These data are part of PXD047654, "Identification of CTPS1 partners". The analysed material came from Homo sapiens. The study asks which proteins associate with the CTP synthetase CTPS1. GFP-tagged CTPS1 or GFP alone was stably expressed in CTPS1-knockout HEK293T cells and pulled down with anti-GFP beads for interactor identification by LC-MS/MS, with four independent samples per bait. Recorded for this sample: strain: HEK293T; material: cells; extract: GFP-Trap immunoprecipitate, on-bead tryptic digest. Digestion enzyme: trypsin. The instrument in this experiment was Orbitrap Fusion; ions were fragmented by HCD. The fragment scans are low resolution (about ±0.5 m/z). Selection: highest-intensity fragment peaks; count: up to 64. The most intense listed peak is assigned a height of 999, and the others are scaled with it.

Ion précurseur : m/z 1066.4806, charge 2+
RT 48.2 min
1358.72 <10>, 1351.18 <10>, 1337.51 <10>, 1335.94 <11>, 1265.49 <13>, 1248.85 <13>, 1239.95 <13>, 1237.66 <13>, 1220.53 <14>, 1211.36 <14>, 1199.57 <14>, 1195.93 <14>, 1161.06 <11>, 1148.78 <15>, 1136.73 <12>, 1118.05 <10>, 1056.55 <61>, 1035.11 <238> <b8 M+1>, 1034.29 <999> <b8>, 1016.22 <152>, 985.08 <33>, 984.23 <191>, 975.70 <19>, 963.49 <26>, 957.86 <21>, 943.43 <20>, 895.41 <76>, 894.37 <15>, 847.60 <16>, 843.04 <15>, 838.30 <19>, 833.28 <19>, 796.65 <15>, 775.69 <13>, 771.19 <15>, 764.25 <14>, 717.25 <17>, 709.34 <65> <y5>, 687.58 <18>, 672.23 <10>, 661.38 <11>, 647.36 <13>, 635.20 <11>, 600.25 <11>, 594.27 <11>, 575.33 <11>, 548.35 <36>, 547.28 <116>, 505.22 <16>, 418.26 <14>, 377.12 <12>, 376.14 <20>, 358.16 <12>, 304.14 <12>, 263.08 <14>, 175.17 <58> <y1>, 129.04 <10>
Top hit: R[+0.9840]MSEEMRLLEM[+15.9949]EFEER
Match probability: 40%
Alternatives: R[+0.9840]MSEEM[+15.9949]RLLEMEFEER [25%]; RMSEEMRLLEM[+15.9949]EFEER as its M+1 isotope [10%]; RMSEEMR[+0.9840]LLEM[+15.9949]EFEER [10%]